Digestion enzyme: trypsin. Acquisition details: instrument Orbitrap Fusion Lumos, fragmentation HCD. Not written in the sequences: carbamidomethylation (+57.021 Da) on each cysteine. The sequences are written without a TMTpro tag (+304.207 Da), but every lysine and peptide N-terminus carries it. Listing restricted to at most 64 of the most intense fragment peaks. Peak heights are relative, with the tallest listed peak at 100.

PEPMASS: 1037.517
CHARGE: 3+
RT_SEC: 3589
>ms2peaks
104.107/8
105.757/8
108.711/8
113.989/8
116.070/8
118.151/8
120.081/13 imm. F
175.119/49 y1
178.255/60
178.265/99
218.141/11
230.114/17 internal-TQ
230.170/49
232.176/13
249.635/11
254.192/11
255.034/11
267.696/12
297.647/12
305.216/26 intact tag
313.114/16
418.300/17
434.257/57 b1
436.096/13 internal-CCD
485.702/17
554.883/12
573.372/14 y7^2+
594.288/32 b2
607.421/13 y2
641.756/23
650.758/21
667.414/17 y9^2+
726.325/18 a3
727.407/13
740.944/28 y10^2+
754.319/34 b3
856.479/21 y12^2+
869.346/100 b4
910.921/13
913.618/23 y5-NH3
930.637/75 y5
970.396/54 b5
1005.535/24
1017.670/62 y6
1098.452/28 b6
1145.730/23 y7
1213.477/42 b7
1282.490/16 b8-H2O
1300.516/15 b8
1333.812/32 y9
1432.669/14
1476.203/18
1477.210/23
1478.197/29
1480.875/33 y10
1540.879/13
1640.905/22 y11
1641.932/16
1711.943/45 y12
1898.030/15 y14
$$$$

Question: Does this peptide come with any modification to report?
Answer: The answer is no.

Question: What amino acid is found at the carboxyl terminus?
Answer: Arginine (R)

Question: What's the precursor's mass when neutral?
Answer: The value is 3109.529 Da, the product of (m/z − 1.00728) and 3.

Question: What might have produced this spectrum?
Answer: ECCDTQDSVACFSTQSPLLKR (confidence 99%)

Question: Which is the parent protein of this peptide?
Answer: Vitamin D-binding protein (Gc, P21614), residues 374 to 394.

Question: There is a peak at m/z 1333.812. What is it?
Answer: Assignment for m/z 1333.812: y9, i.e. the last 9 residues (STQSPLLKR), charge 1+.